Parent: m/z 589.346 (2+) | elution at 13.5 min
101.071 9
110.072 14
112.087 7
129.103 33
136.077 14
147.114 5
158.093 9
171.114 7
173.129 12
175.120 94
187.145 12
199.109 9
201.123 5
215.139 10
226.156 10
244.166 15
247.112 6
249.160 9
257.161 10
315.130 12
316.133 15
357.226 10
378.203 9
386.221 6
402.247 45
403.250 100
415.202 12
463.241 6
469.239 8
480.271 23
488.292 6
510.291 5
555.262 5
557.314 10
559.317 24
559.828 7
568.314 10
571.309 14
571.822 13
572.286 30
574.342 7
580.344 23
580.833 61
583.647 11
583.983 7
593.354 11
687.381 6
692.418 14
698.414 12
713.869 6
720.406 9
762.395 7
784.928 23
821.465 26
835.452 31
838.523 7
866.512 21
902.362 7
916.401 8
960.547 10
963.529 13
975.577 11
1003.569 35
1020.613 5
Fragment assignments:
175.120 → y1 +R
480.271 → y4 +PAH
593.354 → y5 +L
692.418 → y6 +V
821.465 → y7 +E
201.123 → b2 +SL
357.226 → b3 +R
698.414 → b6 +EVL
866.512 → b8 +PA
1003.569 → b9 +H
158.093 → y1-NH3
463.241 → y4-NH3
960.547 → y8-NH3
469.239 → b4-NH3
568.314 → b5-NH3
173.129 → a2
975.577 → a9
580.344 → parent-H2O++
580.833 → parent-NH3++
110.072 → Imm-H
112.087 → Imm-R-NH3
Matches:
  SLREVLPAHR - almost certain, 99%
Matched intensity: 41%; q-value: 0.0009; Source protein: 2-oxoglutarate ferredoxin oxidoreductase subunit gamma (SAMN02745219_02232, A0A1M6I7J1); Location: 150-159; Residues whose order the peaks leave open: S1-L2, P7-A8

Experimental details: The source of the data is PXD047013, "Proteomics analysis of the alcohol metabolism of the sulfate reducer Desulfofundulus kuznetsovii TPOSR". Organism of origin: Desulfofundulus sp. TPOSR. Experimental condition: strain: TPOSR (DSM 110707); genome: GCF_011393055.1; material: cells; treatment: lactate (20 mM) as electron donor; time: mid-exponential phase. enzyme=trypsin. Fragmentation by HCD; spectra measured on Orbitrap Exploris 480.